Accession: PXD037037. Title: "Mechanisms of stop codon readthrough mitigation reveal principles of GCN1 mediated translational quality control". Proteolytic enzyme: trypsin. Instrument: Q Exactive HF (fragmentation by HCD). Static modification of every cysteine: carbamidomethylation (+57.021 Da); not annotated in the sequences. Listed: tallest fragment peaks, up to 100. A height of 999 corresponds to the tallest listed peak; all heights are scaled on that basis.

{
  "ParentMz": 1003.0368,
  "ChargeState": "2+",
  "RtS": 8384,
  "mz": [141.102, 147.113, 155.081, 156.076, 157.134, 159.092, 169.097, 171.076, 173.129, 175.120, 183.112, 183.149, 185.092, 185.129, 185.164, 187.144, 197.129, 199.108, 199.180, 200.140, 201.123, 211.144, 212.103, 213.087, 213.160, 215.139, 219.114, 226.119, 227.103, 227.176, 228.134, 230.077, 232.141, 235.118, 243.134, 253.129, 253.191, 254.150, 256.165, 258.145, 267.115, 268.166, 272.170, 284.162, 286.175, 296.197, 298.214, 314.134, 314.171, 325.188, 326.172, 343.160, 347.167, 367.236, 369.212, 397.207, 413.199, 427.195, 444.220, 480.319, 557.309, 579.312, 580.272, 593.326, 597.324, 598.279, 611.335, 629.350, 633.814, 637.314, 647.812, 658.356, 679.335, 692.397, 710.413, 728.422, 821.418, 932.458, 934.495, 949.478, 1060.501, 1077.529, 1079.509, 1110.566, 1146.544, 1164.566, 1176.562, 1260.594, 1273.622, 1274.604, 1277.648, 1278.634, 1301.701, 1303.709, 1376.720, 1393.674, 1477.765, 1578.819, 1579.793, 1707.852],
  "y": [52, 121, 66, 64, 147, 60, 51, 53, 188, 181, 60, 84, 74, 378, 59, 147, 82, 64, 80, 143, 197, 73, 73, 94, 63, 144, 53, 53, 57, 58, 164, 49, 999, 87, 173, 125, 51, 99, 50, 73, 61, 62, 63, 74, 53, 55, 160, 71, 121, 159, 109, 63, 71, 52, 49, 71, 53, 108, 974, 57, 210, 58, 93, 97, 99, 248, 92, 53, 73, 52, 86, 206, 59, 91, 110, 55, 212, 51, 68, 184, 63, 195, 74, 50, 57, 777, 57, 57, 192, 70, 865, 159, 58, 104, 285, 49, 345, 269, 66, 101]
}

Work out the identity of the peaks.
232.141	y2
444.220	y4
1277.648	y11
1164.566	y10
185.129	b2
1477.765	y13
1376.720	y12
1578.819	y14
821.418	y7
557.309	y5
658.356	y6
201.123	TV internal
1077.529	y9
173.129	TV-CO internal
949.478	y8
175.120	y1
243.134	LE internal
298.214	b3
187.144	TL-CO internal
157.134	a2
215.139	TL internal
314.171	ALE internal
710.413	b7-H2O
326.172	LPD internal
427.195	y4-NH3
1707.852	y15
213.087	PD internal
611.335	b6-H2O
183.149	LP-CO internal
197.129	TL-H2O internal
185.092	PD-CO internal
211.144	LP internal
347.167	y3
1060.501	y9-NH3
213.160	VL internal
183.112	TV-H2O internal
185.164	VL-CO internal
1146.544	y10-H2O
728.422	b7
629.350	b6
932.458	y8-NH3

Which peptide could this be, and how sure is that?
LALETTVLSQQYTLPDGR (prob. 0.99)

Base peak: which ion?
The peak at m/z 232.141 is y2: the last 2 residues (GR), charge 1+.